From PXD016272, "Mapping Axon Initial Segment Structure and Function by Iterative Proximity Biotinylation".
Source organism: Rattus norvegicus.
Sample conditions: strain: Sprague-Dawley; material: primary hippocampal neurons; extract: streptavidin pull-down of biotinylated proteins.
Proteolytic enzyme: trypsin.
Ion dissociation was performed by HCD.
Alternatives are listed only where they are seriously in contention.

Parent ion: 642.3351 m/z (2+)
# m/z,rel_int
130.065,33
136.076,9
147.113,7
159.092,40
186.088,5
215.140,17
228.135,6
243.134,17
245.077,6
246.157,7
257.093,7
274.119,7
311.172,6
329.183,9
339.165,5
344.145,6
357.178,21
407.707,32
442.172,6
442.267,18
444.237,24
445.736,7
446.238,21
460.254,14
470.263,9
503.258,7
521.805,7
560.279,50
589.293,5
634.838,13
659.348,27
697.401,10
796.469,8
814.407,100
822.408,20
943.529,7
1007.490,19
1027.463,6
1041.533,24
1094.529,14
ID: LEGGLPQEPTSR (confidence 90%)
Calculated monoisotopic mass: 1282.6517 Da; Explained intensity: 42%; Bonds covered: 5 of 11; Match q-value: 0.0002; From protein: Alpha-adducin (Add1, Q63028); Residues: 618-629
Annotation: {"a2": 215.140, "internal-GGL": 228.135, "b2": 243.134, "a4": 329.183, "b4-H2O": 339.165, "b4": 357.178, "y7^2": 407.707, "a5": 442.267, "y4": 460.254, "b5": 470.263, "y5": 589.293, "y7": 814.407, "y10": 1041.533}